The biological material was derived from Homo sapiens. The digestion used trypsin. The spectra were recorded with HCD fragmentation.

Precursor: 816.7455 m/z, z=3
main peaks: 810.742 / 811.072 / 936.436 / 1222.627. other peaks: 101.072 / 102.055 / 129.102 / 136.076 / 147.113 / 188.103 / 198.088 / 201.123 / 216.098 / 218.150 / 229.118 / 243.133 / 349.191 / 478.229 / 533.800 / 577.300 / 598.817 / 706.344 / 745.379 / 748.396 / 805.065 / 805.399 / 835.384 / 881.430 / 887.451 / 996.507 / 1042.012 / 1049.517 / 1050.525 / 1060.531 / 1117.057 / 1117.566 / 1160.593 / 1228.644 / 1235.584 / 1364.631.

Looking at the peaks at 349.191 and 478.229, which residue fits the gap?
The peaks are 129.038 apart, matching glutamate (E) with residue mass 129.043.

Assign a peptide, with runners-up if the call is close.
QSLEEQKKLEGELTEEVEMAK
Estimated probability: 99%

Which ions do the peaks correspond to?
- 147.113: y1
- 218.150: y2
- 349.191: y3
- 478.229: y4
- 577.300: y5
- 706.344: y6
- 835.384: y7
- 936.436: y8
- 1049.517: y9
- 1235.584: y11
- 1364.631: y12
- 1060.531: y18^2+
- 1117.057: y19^2+
- 1160.593: y20^2+
- 216.098: b2
- 1050.525: b18^2+
- 129.102: y1-18
- 201.123: y2-17
- 198.088: b2-18
- 533.800: b9-18^2+
- 598.817: b10-17^2+
- 748.396: b13-17^2+
- 1042.012: b18-17^2+
- 101.072: a1
- 188.103: a2
- 810.742: parent-18^3+
- 811.072: parent-17^3+
- 229.118: internal-EV
- 243.133: internal-LE
- 102.055: imm. E
- 1117.566: y19^2+ iso1

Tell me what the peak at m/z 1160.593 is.
That peak, m/z 1160.593, is y20^2+: the last 20 residues (SLEEQKKLEGELTEEVEMAK), charge 2+.

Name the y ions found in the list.
y1, y2, y3, y4, y5, y6, y7, y8, y9, y11, y12, y18, y19 and y20.

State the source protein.
Structural maintenance of chromosomes protein 1A (SMC1A, Q14683), residues 447 to 467.